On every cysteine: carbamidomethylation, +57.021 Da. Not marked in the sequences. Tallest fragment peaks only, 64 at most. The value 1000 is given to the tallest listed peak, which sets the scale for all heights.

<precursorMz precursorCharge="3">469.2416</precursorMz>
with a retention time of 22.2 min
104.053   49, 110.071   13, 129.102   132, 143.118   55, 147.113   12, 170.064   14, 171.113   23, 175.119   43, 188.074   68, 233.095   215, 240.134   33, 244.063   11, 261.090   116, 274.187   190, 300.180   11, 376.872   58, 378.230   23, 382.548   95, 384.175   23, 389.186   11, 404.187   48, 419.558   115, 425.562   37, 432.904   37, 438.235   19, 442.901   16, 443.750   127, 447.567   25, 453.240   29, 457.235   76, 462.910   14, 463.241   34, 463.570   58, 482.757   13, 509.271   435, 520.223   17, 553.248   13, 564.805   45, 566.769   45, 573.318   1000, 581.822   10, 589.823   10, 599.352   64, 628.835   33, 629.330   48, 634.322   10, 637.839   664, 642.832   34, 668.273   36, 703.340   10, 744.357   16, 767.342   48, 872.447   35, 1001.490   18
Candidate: MEKMMRPVEVR - secure, 99%
Modified residues: none | Formula: C58H104N18O16S3 | Residues whose order the peaks leave open: P7-E9
Annotated peaks:
ion	m/z
imm(M)	104.053
y1	175.119
a2	233.095
b2	261.090
y2	274.187
y5^2	300.180
y6^2	378.230
y9^3	382.548
b3	389.186
b6^2	404.187
y10^3	425.562
y7^2	443.750
precursor-H2O^3	463.241
precursor-NH3^3	463.570
y8^2	509.271
b4	520.223
y9-NH3^2	564.805
b9^2	566.769
y9^2	573.318
y5	599.352
y10-H2O^2	628.835
y10-NH3^2	629.330
y10^2	637.839

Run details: Conditions of this sample: run type: standard. Fragmentation type: HCD. These are synthetic peptides, not a digest.